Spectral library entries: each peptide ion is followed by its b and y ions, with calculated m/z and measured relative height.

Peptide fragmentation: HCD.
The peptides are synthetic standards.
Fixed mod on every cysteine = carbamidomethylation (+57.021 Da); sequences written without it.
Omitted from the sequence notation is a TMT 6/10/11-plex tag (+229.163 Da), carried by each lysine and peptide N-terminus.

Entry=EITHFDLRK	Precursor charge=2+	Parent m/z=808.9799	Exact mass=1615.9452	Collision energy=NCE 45
m/z|intensità|assegnazione
359.213|100|b1
645.461|68|y3
376.276|51|y1
472.297|39|b2
573.345|35|b3
972.499|24|b6
710.403|19|b4
857.472|7|b5
486.753|6|b6^2
1044.615|6|y6
1145.663|6|y7
532.377|5|y2
760.488|5|y4
1258.747|5|y8
1241.684|4|b8
907.556|3|y5
355.705|2|b4^2
454.282|2|y5^2

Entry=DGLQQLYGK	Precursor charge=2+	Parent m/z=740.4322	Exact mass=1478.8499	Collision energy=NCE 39
m/z|intensità|assegnazione
433.297|100|y2
345.197|90|b1
596.361|75|y3
515.303|68|b3
402.219|67|b2
771.420|66|b5
643.361|60|b4
376.276|44|y1
709.445|38|y4
884.504|32|b6
837.503|20|y5
1047.567|14|b7
1135.667|13|y8
965.562|12|y6
1104.589|5|b8
1078.646|3|y7

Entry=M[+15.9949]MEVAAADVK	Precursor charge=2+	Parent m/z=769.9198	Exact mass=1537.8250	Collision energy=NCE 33
m/z|intensità|assegnazione
475.344|100|y2
803.482|38|y6
376.276|35|y1
732.445|27|y5
902.551|22|y7
661.408|21|y4
1162.634|19|y9
1064.495|17|b8
590.371|16|y3
637.289|15|b3
736.357|12|b4
377.206|11|b1
1031.593|11|y8
807.394|9|b5
878.431|6|b6
508.246|5|b2
949.468|3|b7

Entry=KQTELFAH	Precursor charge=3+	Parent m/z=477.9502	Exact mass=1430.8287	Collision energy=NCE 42
m/z|intensità|assegnazione
473.292|100|b4^2
156.077|76|y1
529.834|29|b5^2
408.771|13|b3^2
227.114|11|y2
603.368|7|b6^2
358.247|4|b2^2
945.577|4|b4
294.218|2|b1^2
587.428|2|b1
374.182|1|y3
1058.661|1|b5

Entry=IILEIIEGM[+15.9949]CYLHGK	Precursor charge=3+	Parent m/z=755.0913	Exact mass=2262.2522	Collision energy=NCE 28
m/z|intensità|assegnazione
433.297|100|y2
570.356|71|y3
285.682|61|y3^2
376.276|30|y1
605.799|30|y8^2
343.254|29|b1
683.440|28|y4
915.988|28|b13^2
698.465|21|b4
811.549|21|b5
503.771|19|y6^2
924.633|18|b6
456.338|17|b2
961.010|16|y14^2
783.404|15|y11^2
342.224|14|y4^2
670.320|13|y9^2
577.288|12|y7^2
423.755|10|y5^2
846.503|10|y5
726.862|9|y10^2

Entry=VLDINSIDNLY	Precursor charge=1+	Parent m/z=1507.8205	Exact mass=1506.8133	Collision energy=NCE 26
m/z|intensità|assegnazione
557.350|100|b3
1099.620|79|b8
670.434|58|b4
784.477|52|b5
984.593|49|b7
1326.747|49|b10
871.509|48|b6
1213.663|42|b9
442.323|27|b2
329.239|25|b1

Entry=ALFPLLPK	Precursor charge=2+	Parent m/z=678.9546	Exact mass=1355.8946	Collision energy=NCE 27
m/z|intensità|assegnazione
561.360|100|b3
473.328|85|y2
796.549|84|y5
414.291|47|b2
884.581|43|b6
943.618|23|y6
301.207|19|b1
586.413|14|y3
771.497|12|b5
1056.702|8|y7
699.497|5|y4
472.313|4|y6^2

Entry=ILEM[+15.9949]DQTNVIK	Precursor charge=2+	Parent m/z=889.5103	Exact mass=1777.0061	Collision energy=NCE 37
m/z|intensità|assegnazione
376.276|100|y1
343.254|90|b1
585.381|58|b3
489.360|54|y2
456.338|51|b2
702.471|28|y4
931.577|28|y6
588.428|21|y3
803.519|19|y5
1046.604|14|y7
847.443|10|b5
975.502|4|b6
1190.592|4|b8
1289.661|4|b9
1402.745|3|b10
1076.550|2|b7
1322.682|2|y9
1435.766|1|y10

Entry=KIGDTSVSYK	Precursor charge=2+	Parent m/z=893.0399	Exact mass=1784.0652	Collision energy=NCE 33
m/z|intensità|assegnazione
872.561|100|b4
913.519|81|y6
376.276|64|y1
587.428|63|b1
626.371|40|y3
1085.568|40|y8
1198.652|37|y9
700.512|22|b2
539.339|21|y2
1159.709|16|b7
1409.804|16|b9
1060.640|13|b6
812.472|11|y5
973.608|10|b5
1028.546|10|y7
1246.741|10|b8
623.874|7|b8^2
725.440|7|y4

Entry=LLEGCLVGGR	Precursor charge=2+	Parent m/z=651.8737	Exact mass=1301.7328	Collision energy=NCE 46
m/z|intensità|assegnazione
343.254|100|b1
175.119|62|y1
585.381|56|b3
642.402|54|b4
802.433|52|b5
456.338|51|b2
718.366|45|y7
289.162|26|y3
388.230|18|y4
960.493|17|y9
501.314|13|y5
847.409|13|y8
232.140|10|y2
915.517|9|b6
661.345|5|y6

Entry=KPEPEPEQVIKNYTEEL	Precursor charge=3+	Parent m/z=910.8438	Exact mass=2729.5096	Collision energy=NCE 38
m/z|intensità|assegnazione
520.313|100|b5^2
587.428|98|b1
407.265|94|b3^2
697.390|43|b8^2
633.361|35|b7^2
294.218|29|b1^2
1039.619|29|b5
813.523|24|b3
455.792|19|b4^2
1125.599|16|y7
568.839|15|b6^2
746.924|14|b9^2
1238.683|11|y8
132.102|9|y1
342.744|5|b2^2
1265.714|4|b7
1337.751|4|y9
261.145|3|y2
684.481|3|b2
803.466|3|b10^2
982.095|2|b11^2
1039.117|2|b12^2
1393.773|2|b8
1465.810|2|y10
390.187|1|y3
846.456|1|y12^2
910.576|1|b4
1492.841|1|b9
1691.905|1|y12